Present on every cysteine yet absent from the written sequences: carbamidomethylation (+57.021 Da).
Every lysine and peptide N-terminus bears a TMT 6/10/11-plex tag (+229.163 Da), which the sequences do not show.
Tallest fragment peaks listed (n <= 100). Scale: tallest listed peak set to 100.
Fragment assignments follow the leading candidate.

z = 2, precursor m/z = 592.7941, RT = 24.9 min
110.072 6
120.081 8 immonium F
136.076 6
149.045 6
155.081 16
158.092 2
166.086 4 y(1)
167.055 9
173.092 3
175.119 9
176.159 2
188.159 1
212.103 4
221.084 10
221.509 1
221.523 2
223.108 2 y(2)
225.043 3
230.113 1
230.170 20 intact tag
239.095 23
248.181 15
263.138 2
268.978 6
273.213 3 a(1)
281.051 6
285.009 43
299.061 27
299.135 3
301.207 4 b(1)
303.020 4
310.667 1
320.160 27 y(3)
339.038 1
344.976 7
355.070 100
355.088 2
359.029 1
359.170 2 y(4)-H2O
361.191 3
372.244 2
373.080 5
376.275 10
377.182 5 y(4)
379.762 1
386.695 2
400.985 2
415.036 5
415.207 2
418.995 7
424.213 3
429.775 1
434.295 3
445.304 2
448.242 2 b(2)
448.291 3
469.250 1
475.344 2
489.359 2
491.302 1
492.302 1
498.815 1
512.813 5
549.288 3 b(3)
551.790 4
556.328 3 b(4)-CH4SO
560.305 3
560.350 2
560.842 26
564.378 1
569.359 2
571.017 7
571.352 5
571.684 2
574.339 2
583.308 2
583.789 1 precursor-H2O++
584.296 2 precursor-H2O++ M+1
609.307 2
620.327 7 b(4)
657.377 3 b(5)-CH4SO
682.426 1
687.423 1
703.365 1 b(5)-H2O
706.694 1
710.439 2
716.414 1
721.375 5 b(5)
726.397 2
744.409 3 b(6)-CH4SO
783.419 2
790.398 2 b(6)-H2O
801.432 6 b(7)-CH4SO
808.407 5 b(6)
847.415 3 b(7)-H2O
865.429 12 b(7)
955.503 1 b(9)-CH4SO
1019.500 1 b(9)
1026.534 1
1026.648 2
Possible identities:
1. AM(+15.99)TATSGPGF: near certain, 99%
Mods: oxidation on M2
Formula: C48[13C]4H82N11[15N]O17S
Theoretical neutral mass: 1183.5746 Da
Backbone bonds with an ion: 9 of 9
From protein: 2-oxoacid:acceptor oxidoreductase subunit alpha (DQK91_11445, A0A6P1ZJ53)
Location: 82-91
Taxon: Oceanidesulfovibrio marinus
Order taken from the database: none

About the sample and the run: Species sampled: Oceanidesulfovibrio marinus. The sample: run type: fraction series; strain: CS1; material: cells. Digestion enzyme: trypsin. These are HCD spectra acquired on Q Exactive Plus.